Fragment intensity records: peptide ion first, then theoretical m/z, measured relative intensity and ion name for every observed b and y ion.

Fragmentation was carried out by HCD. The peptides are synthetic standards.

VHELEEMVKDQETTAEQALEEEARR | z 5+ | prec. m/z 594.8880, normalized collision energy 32
(175.119,13.0) "y1"
(201.632,3.0) "y3^2"
(237.135,39.0) "b2"
(266.154,2.0) "y4^2"
(304.656,1.0) "b5^2"
(330.675,8.0) "y5^2"
(366.177,29.0) "b3"
(367.860,1.0) "y9^3"
(369.177,2.0) "b6^2"
(395.196,16.0) "y6^2"
(402.257,6.0) "y3"
(451.738,34.0) "y7^2"
(468.236,2.0) "y12^3"
(479.261,15.0) "b4"
(487.257,65.0) "y8^2"
(489.898,3.0) "b12^3"
(523.580,2.0) "b13^3"
(531.300,2.0) "y4"
(551.286,83.0) "y9^2"
(605.792,5.0) "b10^2"
(608.304,21.0) "b5"
(615.807,91.0) "y10^2"
(651.326,100.0) "y11^2"
(660.342,4.0) "y5"
(668.659,5.0) "y17^3"
(669.822,13.0) "b11^2"
(701.682,2.0) "y18^3"
(701.850,75.0) "y12^2"
(734.343,19.0) "b12^2"
(737.346,31.0) "b6"
(745.362,3.0) "y19^3"
(752.374,22.0) "y13^2"
(784.867,4.0) "b13^2"
(788.376,2.0) "y20^3"
(789.385,4.0) "y6"
(816.895,3.0) "y14^2"
(835.391,2.0) "b14^2"
(868.387,21.0) "b7"
(870.909,2.0) "b15^2"
(880.924,3.0) "y15^2"
(902.469,2.0) "y7"
(938.438,7.0) "y16^2"
(967.455,19.0) "b8"
(1002.485,2.0) "y17^2"

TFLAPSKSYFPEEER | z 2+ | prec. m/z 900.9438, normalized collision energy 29
(175.119,11.0) "y1"
(249.123,68.0) "b2"
(304.162,14.0) "y2"
(362.207,58.0) "b3"
(433.245,9.0) "b4"
(592.783,7.0) "y9^2"
(636.299,5.0) "y10^2"
(659.299,25.0) "y5"
(684.825,52.0) "y11^2"
(720.344,26.0) "y12^2"
(776.886,9.0) "y13^2"
(806.368,16.0) "y6"
(832.456,3.0) "b8"
(850.420,7.0) "y14^2"
(969.431,13.0) "y7"
(1056.463,40.0) "y8"
(1142.588,3.0) "b10"
(1184.558,7.0) "y9"
(1271.590,11.0) "y10"
(1368.643,100.0) "y11"
(1439.680,16.0) "y12"
(1552.764,6.0) "y13"

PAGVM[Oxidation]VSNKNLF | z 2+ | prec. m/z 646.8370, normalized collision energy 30
(166.086,25.0) "y1"
(169.097,79.0) "b2"
(226.119,68.0) "b3"
(279.170,30.0) "y2"
(325.187,69.0) "b4"
(411.229,8.0) "y7^2"
(450.734,26.0) "b9^2"
(472.222,51.0) "b5"
(507.755,100.0) "b10^2"
(521.308,16.0) "y4"
(564.298,97.0) "b11^2"
(571.291,68.0) "b6"
(635.351,18.0) "y5"
(658.323,17.0) "b7"
(722.383,33.0) "y6"
(772.366,32.0) "b8"
(821.452,18.0) "y7"
(900.461,50.0) "b9"
(968.487,28.0) "y8"
(1014.504,22.0) "b10"
(1124.577,24.0) "y10"
(1195.614,16.0) "y11"

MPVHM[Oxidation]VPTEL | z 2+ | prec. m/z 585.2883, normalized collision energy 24
(132.102,12.8) "y1"
(261.145,10.3) "y2"
(356.169,3.8) "b6^2"
(362.192,5.1) "y3"
(404.696,5.1) "b7^2"
(455.220,14.1) "b8^2"
(459.245,62.8) "y4"
(465.228,3.8) "b4"
(519.741,75.6) "b9^2"
(558.313,1.3) "y5"
(612.263,9.0) "b5"
(711.332,100.0) "b6"
(808.384,5.1) "b7"
(842.408,2.6) "y7"
(909.432,30.8) "b8"
(941.476,1.3) "y8"
(1038.475,33.3) "b9"

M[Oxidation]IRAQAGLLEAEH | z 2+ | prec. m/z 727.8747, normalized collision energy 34
(156.077,100.0) "y1"
(285.119,14.0) "y2"
(356.156,13.0) "y3"
(372.695,4.0) "b7^2"
(417.228,1.0) "b3"
(429.237,6.0) "b8^2"
(485.199,6.0) "y4"
(485.779,3.0) "b9^2"
(550.300,2.0) "b10^2"
(598.283,3.0) "y5"
(616.324,1.0) "b5"
(654.357,1.0) "y12^2"
(687.361,4.0) "b6"
(744.382,7.0) "b7"
(768.389,1.0) "y7"
(839.426,1.0) "y8"
(857.466,15.0) "b8"
(970.550,5.0) "b9"
(1099.593,8.0) "b10"
(1170.630,4.0) "b11"
(1299.673,10.0) "b12"

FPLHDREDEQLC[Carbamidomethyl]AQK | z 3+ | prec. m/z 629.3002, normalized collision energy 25
(147.113,18.2) "y1"
(245.128,27.3) "b2"
(505.738,18.2) "b8^2"
(506.239,18.2) "y4"
(619.323,9.1) "y5"
(634.289,18.2) "b10^2"
(638.801,18.2) "y10^2"
(690.831,9.1) "b11^2"
(696.315,27.3) "y11^2"
(764.844,81.8) "y12^2"
(770.846,9.1) "b12^2"
(806.365,18.2) "b13^2"
(821.386,100.0) "y13^2"
(869.912,45.4) "y14^2"
(870.394,54.5) "b14^2"
(876.424,9.1) "y7"

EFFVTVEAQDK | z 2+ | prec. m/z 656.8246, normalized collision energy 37
(147.113,16.0) "y1"
(262.140,28.0) "y2"
(277.118,83.0) "b2"
(345.177,3.0) "y6^2"
(390.198,23.0) "y3"
(424.187,15.0) "b3"
(461.235,65.0) "y4"
(523.255,2.0) "b4"
(590.278,53.0) "y5"
(624.303,1.0) "b5"
(689.346,35.0) "y6"
(790.394,100.0) "y7"
(889.463,34.0) "y8"
(1036.531,21.0) "y9"

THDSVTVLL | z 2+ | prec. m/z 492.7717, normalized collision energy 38
(132.102,72.7) "y1"
(239.114,100.0) "b2"
(245.186,59.1) "y2"
(321.148,4.5) "b6^2"
(354.141,63.6) "b3"
(441.173,59.1) "b4"
(540.241,52.3) "b5"
(641.289,75.0) "b6"
(740.357,22.7) "b7"

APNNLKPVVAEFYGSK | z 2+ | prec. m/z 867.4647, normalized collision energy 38
(147.113,39.6) "y1"
(169.097,33.0) "b2"
(234.145,47.2) "y2"
(283.140,34.1) "b3"
(291.166,82.4) "y3"
(397.183,91.2) "b4"
(454.230,83.5) "y4"
(510.267,53.9) "b5"
(567.319,9.9) "b11^2"
(601.298,63.7) "y5"
(638.362,13.2) "b6"
(730.341,31.9) "y6"
(735.415,4.4) "b7"
(801.378,38.5) "y7"
(834.483,5.5) "b8"
(900.446,23.1) "y8"
(933.552,5.5) "b9"
(999.515,7.7) "y9"
(1096.567,100.0) "y10"
(1133.631,9.9) "b11"
(1224.662,22.0) "y11"
(1280.700,3.3) "b12"
(1337.746,4.4) "y12"

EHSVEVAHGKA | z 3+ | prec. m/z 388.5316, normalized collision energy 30
(206.619,67.7) "y4^2"
(218.150,23.7) "y2"
(242.137,28.0) "y5^2"
(267.109,76.4) "b2"
(275.171,66.7) "y3"
(291.672,14.0) "y6^2"
(354.141,12.9) "b3"
(405.727,15.1) "y8^2"
(412.230,100.0) "y4"
(449.243,31.2) "y9^2"
(453.209,29.0) "b4"
(483.267,60.2) "y5"
(582.252,32.3) "b5"
(582.336,29.0) "y6"
(681.320,16.1) "b6"
(711.378,54.8) "y7"